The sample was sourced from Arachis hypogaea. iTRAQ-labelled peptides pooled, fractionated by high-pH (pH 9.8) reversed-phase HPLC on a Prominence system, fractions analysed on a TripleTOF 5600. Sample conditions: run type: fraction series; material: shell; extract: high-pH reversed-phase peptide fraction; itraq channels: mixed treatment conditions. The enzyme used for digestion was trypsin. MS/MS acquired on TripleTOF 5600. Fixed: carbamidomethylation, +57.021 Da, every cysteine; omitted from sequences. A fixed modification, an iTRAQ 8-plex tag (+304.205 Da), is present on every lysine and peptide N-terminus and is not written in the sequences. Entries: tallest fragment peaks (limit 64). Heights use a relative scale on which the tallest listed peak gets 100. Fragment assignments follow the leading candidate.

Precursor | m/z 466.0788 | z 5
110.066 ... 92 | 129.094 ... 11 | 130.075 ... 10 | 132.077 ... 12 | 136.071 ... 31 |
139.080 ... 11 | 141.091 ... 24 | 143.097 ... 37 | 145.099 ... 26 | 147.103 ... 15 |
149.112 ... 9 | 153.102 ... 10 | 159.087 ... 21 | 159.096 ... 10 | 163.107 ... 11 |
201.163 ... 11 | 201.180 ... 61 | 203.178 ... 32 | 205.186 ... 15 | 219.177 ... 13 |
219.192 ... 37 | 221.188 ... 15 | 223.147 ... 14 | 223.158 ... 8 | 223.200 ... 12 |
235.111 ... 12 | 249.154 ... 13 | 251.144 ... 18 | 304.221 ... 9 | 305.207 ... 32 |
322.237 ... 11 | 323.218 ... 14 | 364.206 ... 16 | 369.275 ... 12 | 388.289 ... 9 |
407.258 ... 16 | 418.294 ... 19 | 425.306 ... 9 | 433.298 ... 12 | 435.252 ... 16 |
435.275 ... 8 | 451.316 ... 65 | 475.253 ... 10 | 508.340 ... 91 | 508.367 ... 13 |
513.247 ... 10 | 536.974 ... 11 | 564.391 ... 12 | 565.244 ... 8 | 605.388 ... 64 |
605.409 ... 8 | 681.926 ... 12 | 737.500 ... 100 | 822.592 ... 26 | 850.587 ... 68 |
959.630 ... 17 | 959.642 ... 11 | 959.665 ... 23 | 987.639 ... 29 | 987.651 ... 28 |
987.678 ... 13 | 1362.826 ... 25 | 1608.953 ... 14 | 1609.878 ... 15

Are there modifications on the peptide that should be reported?
The answer is no.

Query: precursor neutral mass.
2325.358 Da; that is (m/z − 1.00728) times 5.

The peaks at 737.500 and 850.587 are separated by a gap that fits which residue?
Difference 113.087, in line with leucine or isoleucine (L/I) (residue mass 113.084).

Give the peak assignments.
  451.316 y1 +K
  508.340 y2 +G
  605.388 y3 +P
  737.500 b1 +K
  850.587 b2 +I
  987.651 b3 +H
  1362.826 b6 +LFD
  681.926 b6²⁺
  536.974 b8³⁺ +MD
  822.592 a2
  959.665 a3

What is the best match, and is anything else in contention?
KIHLFDMDIPGK
How sure: 99%

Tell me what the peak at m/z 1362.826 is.
The signal at m/z 1362.826 corresponds to b6, namely the first 6 residues (KIHLFD), charge 1+.

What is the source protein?
CN hydrolase domain-containing protein (Ahy_B10g105925, A0A444X977), residues 216 to 227; it is shared, with other genes numbering 1.